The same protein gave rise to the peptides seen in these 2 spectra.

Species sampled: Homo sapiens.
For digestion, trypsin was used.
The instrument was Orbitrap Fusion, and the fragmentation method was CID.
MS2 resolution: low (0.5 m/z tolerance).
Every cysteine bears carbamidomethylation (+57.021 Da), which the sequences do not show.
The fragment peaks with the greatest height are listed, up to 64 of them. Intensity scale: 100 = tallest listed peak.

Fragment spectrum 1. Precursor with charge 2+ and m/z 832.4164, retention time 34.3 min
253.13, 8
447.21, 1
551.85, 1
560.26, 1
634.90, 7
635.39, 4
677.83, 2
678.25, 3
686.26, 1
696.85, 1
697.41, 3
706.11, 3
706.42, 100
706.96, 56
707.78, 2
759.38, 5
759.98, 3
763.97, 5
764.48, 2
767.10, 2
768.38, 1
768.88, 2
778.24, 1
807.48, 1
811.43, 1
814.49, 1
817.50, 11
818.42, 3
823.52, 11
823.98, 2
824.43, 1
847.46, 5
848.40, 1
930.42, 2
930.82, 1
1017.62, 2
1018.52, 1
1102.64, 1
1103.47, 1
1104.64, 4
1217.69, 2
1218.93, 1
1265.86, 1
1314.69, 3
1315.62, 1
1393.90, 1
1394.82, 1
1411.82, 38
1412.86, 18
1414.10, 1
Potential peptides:
1) HDPPLSSIPCLHYK: 0.99
Marked peaks: 253.13 b2, 697.41 y12-H2O^2, 706.42 y12^2, 759.38 b13^2, 763.97 y13^2, 817.50 y6, 818.42 y6+i, 823.52 prec-H2O^2, 847.46 b8, 848.40 b8+i, 930.42 y7, 1017.62 y8, 1018.52 y8+i, 1314.69 y11, 1315.62 y11+i, 1411.82 y12, 1412.86 y12+i

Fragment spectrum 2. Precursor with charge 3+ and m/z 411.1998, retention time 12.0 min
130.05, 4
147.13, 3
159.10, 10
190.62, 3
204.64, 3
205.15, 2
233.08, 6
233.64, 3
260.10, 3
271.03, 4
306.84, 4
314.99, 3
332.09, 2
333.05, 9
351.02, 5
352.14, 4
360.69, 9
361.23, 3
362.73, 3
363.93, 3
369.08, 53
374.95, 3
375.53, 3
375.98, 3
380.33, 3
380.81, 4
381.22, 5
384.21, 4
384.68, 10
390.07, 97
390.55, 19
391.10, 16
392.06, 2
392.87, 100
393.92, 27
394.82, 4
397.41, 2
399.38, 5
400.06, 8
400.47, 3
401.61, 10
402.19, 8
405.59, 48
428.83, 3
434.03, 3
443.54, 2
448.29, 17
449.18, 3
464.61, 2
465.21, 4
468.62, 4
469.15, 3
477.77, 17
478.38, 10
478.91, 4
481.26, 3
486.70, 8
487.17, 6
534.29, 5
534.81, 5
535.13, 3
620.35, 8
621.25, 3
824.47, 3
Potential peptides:
1) RNHGM(ox)GDTSIK: 0.99
Marked peaks: 147.13 y1, 260.10 y2, 271.03 b2, 384.68 y7^2, 390.07 b3-H2O, 392.87 b7^2, 405.59 prec-H2O^3, 448.29 y4, 449.18 y4+i, 465.21 b4, 477.77 b9-H2O^2, 481.26 y9^2, 486.70 b9^2, 620.35 y6, 621.25 y6+i, 824.47 y8

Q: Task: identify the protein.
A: Microprocessor complex subunit DGCR8 (DGCR8, Q8WYQ5).

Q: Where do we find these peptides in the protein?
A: HDPPLSSIPCLHYK (343-356), RNHGMGDTSIK (630-640).

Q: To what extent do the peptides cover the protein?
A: The sequence coverage is 25 of 773 residues, equal to 3%.